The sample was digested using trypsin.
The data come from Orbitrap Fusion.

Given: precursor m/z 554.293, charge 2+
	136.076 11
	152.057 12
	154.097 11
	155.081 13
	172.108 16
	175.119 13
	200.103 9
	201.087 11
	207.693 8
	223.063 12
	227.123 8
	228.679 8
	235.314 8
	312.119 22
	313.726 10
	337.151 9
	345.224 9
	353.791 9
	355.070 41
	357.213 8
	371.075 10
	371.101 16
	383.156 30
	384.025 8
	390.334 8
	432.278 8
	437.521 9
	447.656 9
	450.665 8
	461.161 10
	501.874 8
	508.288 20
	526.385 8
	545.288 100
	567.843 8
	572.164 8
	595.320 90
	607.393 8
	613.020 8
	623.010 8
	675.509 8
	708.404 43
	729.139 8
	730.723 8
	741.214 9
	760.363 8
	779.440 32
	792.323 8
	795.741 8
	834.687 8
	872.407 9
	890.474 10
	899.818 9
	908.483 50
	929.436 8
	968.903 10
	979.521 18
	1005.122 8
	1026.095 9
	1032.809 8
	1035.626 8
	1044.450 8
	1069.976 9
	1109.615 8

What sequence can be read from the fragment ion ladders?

Neutral mass 1106.571 Da (precursor m/z 554.293, 2+).

The y-ion series, read from the C-terminus, with a start of 19.018 (water plus a proton):
y1 175.119: +156.101 = R
y3 345.224: +170.105 = a gap that may be A + V, or G + L/I (this step gives no order)
y4 508.288: +163.064 = Y
y5 595.320: +87.032 = S
y6 708.404: +113.084 = L/I
y7 779.440: +71.036 = A
y8 908.483: +129.043 = E
y9 979.521: +71.038 = A
From the final y ion to the whole peptide (MH+): 128.06 = Q

Putting the steps together: QAEALSY[gap 170.105]R. This is not a full sequence. L is written for L/I.

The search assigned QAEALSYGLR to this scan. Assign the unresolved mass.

GL weighs 170.106, for the gap of 170.105.
The whole peptide comes to 1106.572 Da, against 1106.571 measured.

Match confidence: 0.99
Assignments:
imm(Y) 136.076
a2 172.108
y1 175.119
b2 200.103
AE internal 201.087
b3-NH3 312.119
y3 345.224
b4-NH3 383.156
y4 508.288
p-H2O 2+ 545.288
y5 595.320
y6 708.404
y7 779.440
y8-H2O 890.474
y8 908.483
y9 979.521